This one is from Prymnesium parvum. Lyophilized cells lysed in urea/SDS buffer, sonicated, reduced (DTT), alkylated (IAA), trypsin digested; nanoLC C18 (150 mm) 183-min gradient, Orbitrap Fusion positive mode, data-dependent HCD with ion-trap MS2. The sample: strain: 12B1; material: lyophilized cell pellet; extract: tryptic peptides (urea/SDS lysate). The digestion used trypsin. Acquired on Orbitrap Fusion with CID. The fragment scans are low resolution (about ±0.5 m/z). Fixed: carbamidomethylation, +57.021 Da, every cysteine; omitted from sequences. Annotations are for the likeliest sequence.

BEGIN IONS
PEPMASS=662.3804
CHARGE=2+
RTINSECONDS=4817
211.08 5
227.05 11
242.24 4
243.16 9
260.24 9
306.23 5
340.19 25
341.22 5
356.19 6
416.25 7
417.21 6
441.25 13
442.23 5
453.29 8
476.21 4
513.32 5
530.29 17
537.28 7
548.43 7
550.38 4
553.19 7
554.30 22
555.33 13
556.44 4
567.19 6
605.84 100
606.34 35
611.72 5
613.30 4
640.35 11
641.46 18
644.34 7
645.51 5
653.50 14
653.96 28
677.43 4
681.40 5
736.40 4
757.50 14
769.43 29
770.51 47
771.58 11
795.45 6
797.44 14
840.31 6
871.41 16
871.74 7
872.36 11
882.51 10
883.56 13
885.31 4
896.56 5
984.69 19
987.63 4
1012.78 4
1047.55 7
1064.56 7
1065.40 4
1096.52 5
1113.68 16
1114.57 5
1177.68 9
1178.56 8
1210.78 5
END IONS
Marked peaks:
260.24: y(2) +LK
416.25: y(4) +GV
530.29: y(5) +N
757.50: y(7) +VQ
871.41: y(8) +N
984.69: y(9) +L
1113.68: y(10) +E
1210.78: y(11) +P
605.84: y(11)++
211.08: b(2) +IP
340.19: b(3) +E
453.29: b(4) +L
567.19: b(5) +N
1064.56: b(10)
1177.68: b(11) +L
242.24: y(2)-H2O
243.16: y(2)-NH3
513.32: y(5)-NH3
640.35: y(6)-H2O
641.46: y(6)-NH3
550.38: b(5)-NH3
1047.55: b(10)-NH3
653.50: precursor-H2O++
1065.40: b(10) 13C
1114.57: y(10) 13C
1178.56: b(11) 13C
Plausible peptides:
- IPELNVQNGVLK, firm, 99%
Modified residues: none
Molecular formula: C59H102N16O18
Monoisotopic mass: 1322.7558 Da
Cleavages seen: 9 of 11
Protein's organism: Prymnesium parvum
Order not shown by the fragments: V6-Q7, G9-V10